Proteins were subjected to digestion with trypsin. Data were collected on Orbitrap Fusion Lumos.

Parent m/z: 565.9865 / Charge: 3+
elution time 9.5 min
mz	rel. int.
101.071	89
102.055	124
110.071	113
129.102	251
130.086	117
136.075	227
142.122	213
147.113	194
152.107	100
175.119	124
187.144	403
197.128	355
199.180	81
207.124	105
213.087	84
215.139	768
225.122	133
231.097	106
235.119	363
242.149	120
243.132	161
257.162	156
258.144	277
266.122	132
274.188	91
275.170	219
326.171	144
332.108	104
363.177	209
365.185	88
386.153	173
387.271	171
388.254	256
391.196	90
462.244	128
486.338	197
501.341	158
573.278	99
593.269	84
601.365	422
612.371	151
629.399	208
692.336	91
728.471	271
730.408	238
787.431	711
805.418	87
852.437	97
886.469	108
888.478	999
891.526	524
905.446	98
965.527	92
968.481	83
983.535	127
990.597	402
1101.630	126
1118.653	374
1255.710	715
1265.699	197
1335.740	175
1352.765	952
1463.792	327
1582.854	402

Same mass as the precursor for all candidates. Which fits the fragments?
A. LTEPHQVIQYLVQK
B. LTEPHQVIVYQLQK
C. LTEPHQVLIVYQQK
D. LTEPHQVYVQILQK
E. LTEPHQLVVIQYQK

Pick D, LTEPHQVYVQILQK.

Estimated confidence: 99%
Fragment assignments:
101.071  immonium Q
102.055  immonium E
110.071  immonium H
129.102  y1-H2O
130.086  y1-NH3
136.075  immonium Y
147.113  y1
187.144  a2
197.128  b2-H2O
207.124  int(PH-CO)
213.087  int(TE-H2O)
215.139  b2
231.097  int(TE)
235.119  int(PH)
242.149  int(QI)
257.162  y2-H2O
258.144  y2-NH3
266.122  int(HQ)
275.170  y2
326.171  b3-H2O
363.177  int(PHQ)
388.254  y3
391.196  int(QVY)
462.244  int(PHQV)
501.341  y4
612.371  y5-NH3
629.399  y5
728.471  y6
805.418  b7
891.526  y7
968.481  b8
990.597  y8
1101.630  y9-NH3
1118.653  y9
1255.710  y10
1335.740  y11-NH3
1352.765  y11
1463.792  y12-H2O
1582.854  y13